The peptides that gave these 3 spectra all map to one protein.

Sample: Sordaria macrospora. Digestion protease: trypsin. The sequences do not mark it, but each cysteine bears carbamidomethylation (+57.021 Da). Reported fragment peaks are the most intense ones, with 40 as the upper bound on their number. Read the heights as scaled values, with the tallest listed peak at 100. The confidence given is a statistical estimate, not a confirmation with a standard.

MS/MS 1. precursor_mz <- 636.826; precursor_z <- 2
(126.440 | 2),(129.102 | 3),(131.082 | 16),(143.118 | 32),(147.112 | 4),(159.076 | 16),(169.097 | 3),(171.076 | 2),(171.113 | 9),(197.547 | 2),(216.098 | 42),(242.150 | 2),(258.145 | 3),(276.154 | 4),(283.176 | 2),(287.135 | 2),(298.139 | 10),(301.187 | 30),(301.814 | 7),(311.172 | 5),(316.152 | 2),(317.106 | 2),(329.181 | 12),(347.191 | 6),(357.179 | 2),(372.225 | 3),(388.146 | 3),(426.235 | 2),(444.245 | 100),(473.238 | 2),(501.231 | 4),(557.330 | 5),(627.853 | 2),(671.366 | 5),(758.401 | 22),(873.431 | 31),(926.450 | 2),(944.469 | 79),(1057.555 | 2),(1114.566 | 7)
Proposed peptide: SAGIADSNIPAEK [very high, 99%]
Matched peaks: 444.245 y(4); 944.469 y(9); 216.098 b(3); 143.118 int GI-28; 873.431 y(8); 301.187 a(4); 758.401 y(7); 131.082 a(2); 159.076 b(2); 329.181 b(4); 298.139 int PAE; 171.113 int GI; 1114.566 y(11); 347.191 y(3); 557.330 y(5); 311.172 b(4)-18; 671.366 y(6); 276.154 y(2); 147.112 y(1); 258.145 y(2)-18; 388.146 int ADSN; 169.097 int PA; 129.102 y(1)-18; 426.235 y(4)-18; 242.150 int AGI; 317.106 int DSN; 357.179 int GIAD; 1057.555 y(10); 926.450 b(10)

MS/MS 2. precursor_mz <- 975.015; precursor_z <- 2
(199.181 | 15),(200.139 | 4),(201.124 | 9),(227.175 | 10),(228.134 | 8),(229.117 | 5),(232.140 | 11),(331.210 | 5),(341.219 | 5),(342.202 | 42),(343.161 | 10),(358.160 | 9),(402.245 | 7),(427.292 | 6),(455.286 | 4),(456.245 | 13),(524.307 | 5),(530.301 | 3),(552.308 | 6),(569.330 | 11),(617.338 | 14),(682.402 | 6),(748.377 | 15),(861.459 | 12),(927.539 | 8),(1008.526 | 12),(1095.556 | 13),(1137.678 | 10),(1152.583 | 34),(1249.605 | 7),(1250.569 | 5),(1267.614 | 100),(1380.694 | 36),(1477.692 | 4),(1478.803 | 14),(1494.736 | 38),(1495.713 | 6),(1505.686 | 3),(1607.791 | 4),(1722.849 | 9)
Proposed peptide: LIDINLN[+0.9840]GSFLMSQAVGR [very high, 99%]
Matched peaks: 1267.614 y(12); 342.202 b(3); 1494.736 y(14); 1380.694 y(13); 1152.583 y(11); 199.181 a(2); 748.377 y(7); 617.338 y(6); 456.245 int IDIN; 1095.556 y(10); 861.459 y(8); 1008.526 y(9); 232.140 y(2); 569.330 b(5); 227.175 b(2); 343.161 int DIN; 201.124 int ID-28; 1722.849 y(16); 228.134 int IN; 1249.605 y(12)-18; 402.245 y(4); 427.292 a(4); 552.308 b(5)-17; 1250.569 y(12)-17; 229.117 int ID; 341.219 int INL; 331.210 y(3); 455.286 b(4); 1477.692 y(14)-17; 200.139 int IN-28; 530.301 y(5)

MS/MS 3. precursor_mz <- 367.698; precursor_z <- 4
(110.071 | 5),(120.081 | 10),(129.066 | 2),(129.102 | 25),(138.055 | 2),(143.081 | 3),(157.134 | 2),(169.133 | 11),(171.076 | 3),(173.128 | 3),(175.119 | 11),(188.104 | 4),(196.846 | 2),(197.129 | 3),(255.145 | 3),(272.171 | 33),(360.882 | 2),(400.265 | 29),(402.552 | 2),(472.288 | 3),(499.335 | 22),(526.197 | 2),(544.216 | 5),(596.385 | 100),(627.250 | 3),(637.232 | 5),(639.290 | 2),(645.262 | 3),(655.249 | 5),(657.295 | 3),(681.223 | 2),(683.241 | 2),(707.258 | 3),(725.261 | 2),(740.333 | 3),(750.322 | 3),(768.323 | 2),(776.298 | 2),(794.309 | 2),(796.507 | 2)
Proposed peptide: NTGDHFSIPVKPR [very high, 99%]
Matched peaks: 596.385 y(5); 272.171 y(2); 400.265 y(3); 499.335 y(4); 169.133 int PV-28; 175.119 y(1); 120.081 imm(F); 655.249 b(6)-17; 110.071 imm(H); 188.104 a(2); 472.288 y(8)^2; 197.129 int PV; 255.145 y(2)-17; 360.882 y(9)^3; 796.507 y(7)

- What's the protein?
  D-arabinitol 2-dehydrogenase (SMACR_06320, A0A8S8ZYX7).

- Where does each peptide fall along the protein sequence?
  NTGDHFSIPVKPR (69-81), SAGIADSNIPAEK (201-213), LIDINLNGSFLMSQAVGR (222-239).

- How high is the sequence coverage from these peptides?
  Coverage: 44 of 364 residues, 12%.